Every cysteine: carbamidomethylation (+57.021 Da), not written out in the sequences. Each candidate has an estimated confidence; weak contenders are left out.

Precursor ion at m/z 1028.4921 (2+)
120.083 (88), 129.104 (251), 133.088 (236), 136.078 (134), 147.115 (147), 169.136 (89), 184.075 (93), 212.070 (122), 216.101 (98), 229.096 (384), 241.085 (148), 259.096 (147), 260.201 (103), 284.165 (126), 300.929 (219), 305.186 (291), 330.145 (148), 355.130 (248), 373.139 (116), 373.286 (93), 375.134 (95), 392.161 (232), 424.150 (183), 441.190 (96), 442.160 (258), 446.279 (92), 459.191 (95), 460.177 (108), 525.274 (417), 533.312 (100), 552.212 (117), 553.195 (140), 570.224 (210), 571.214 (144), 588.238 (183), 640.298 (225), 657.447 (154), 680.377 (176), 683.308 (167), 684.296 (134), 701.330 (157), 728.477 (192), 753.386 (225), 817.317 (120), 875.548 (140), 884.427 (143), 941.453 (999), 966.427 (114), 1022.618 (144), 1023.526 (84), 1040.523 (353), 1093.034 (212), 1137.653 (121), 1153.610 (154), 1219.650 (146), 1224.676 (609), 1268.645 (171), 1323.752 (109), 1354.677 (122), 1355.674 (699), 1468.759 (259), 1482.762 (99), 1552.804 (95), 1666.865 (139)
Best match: EENSQISN(+0.98)LVGMLDGYSAK
Certainty: secure, 99%
Mods: deamidation on N8
Bonds covered: 15 of 18
Precursor neutral mass: 2054.970 Da
Stretches of unproven order: G15-Y16, S17-A18
Ions assigned: [(129.104, "y1-H2O"), (136.078, "imm(Y)"), (147.115, "y1"), (216.101, "int. SQ"), (241.085, "b2-H2O"), (259.096, "b2"), (305.186, "y3"), (330.145, "int. NSQ"), (355.130, "b3-H2O"), (373.139, "b3"), (442.160, "b4-H2O"), (459.191, "int. ENSQ"), (460.177, "b4"), (525.274, "y5"), (570.224, "b5-H2O"), (571.214, "b5-NH3"), (588.238, "b5"), (640.298, "y6"), (683.308, "b6-H2O"), (684.296, "b6-NH3"), (701.330, "b6"), (753.386, "y7"), (884.427, "y8"), (941.453, "y9"), (1040.523, "y10"), (1153.610, "y11"), (1268.645, "y12"), (1355.674, "y13"), (1468.759, "y14")]

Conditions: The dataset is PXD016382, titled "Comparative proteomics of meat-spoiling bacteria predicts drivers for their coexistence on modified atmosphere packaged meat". Sample details: material: bacterial cells; medium: meat simulation medium; time: exponential growth phase. Digested with trypsin. These are HCD spectra acquired on Q Exactive HF-X.